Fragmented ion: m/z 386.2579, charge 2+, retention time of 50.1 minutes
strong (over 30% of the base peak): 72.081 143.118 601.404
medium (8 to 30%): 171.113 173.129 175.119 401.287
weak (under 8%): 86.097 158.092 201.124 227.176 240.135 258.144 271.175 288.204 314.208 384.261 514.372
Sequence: AVSLLLR, 75% / AVSLILR, 25%
The sequence fits with Ile and with Leu.
Observed mass: 770.501 Da
Explained peaks (first sequence):
- 175.12: y1
- 288.20: y2
- 401.29: y3
- 514.37: y4
- 601.40: y5
- 171.11: b2
- 258.14: b3
- 158.09: y1-NH3
- 271.18: y2-NH3
- 384.26: y3-NH3
- 240.14: b3-H2O
- 143.12: a2
- 173.13: internal SL-CO
- 201.12: internal SL
- 227.18: internal LL
- 314.21: internal SLL
- 72.08: Imm-V
- 86.10: Imm-L/I

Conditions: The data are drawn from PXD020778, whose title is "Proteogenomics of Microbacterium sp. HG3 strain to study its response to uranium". The specimen is from Microbacterium sp. Conditions of this sample: strain: HG3. Peptides were generated by digestion with trypsin. Acquisition was done on Q Exactive HF.